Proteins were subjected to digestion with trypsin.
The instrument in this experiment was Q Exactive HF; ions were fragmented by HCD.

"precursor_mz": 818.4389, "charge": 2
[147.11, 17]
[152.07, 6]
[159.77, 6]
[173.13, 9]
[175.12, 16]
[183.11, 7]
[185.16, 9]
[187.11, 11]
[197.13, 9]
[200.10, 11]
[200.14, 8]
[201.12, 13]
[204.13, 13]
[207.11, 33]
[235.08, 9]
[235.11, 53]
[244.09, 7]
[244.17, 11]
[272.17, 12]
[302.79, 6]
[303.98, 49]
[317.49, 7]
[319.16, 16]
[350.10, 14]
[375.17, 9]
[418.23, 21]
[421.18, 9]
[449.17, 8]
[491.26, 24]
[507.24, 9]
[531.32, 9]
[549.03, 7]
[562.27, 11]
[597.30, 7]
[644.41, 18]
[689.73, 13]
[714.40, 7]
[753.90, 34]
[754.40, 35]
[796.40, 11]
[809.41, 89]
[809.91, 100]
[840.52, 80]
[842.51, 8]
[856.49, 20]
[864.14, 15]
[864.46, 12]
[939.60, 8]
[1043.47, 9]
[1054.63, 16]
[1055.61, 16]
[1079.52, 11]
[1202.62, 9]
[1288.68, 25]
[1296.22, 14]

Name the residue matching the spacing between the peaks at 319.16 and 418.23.
Delta = 99.07; match: valine (V) (residue mass 99.07).

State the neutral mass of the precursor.
Using (m/z − 1.00728) × 2, the mass is 1634.863 Da.

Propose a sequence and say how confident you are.
1) SFISM[+15.9949]DVPVLIVN[+0.9840]GK [99%]

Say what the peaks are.
parent-NH3²⁺ (809.91), y8 (840.52), b2 (235.11), a2 (207.11), y12 (1288.68), y4 (418.23), y6 (644.41), y1 (147.11), y10 (1054.63), y3 (319.16), int SM[+15.9949]D (350.10), int IS (201.12), y2 (204.13), y2-NH3 (187.11), y5 (531.32), int IS-CO (173.13), int VP (197.13), int SM[+15.9949]DV (449.17), y9 (939.60), int IS-H2O (183.11)

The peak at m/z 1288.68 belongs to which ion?
Peak m/z 1288.68 -> y12: the last 12 residues (SMDVPVLIVNGK), charge 1+.

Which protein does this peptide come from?
Adducin 3 (ADD3, A0A3Q1NDE1), residues 618 to 632.